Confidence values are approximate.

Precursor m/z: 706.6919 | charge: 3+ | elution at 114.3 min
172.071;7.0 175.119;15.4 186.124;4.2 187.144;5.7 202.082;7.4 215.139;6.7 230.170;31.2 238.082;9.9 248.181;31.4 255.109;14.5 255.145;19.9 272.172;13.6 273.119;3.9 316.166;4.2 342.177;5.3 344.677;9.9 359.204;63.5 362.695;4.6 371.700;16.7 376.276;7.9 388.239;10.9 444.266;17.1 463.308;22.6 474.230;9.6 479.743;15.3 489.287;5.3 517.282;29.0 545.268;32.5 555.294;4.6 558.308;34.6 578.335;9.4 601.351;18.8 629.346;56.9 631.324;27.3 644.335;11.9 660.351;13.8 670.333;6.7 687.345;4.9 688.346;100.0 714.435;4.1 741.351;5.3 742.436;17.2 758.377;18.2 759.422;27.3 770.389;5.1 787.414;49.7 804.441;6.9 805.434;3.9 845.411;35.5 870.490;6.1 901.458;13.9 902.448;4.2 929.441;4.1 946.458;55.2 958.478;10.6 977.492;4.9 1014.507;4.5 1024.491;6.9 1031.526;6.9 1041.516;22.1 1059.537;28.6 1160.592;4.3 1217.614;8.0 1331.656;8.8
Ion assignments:
* 688.346 = b5
* 359.204 = y3
* 946.458 = y9
* 787.414 = b6
* 845.411 = y8
* 545.268 = y5
* 230.170 = tag ion
* 517.282 = b3
* 1059.537 = precursor^2
* 759.422 = a6
* 631.324 = b4
* 1041.516 = b9-H2O
* 255.145 = y2-NH3
* 758.377 = y7
* 175.119 = y1
* 255.109 = NGT-H2O internal
* 901.458 = b7
* 660.351 = a5
* 272.172 = y2
* 644.335 = y6
* 388.239 = b2
* 958.478 = b8
* 474.230 = y4
* 1331.656 = y13
* 1217.614 = y12
* 202.082 = SN internal
* 172.071 = NG internal
* 215.139 = TL internal
* 670.333 = b5-H2O
* 187.144 = TL-CO internal
* 342.177 = y3-NH3
* 741.351 = y7-NH3
* 489.287 = a3
* 770.389 = b6-NH3
* 1160.592 = y11
* 929.441 = y9-NH3
* 273.119 = NGT internal
Hits:
  [TMT6plex]-GTENGVNGTLTSNVADSPR [99%]
Modified residues: a TMT 6/10/11-plex tag on the N-terminus; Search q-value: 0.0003; Species: Homo sapiens

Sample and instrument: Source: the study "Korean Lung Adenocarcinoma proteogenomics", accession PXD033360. The sample analysed here came from Homo sapiens. Conditions of this sample: material: lung tissue; clinical group: never-smoker lung adenocarcinoma without EGFR or ALK alteration; extract: tryptic peptides, high-pH reversed-phase fraction, global proteome; fraction: 18. The peptides result from digestion with trypsin. Instrument = Q Exactive; fragmentation = HCD.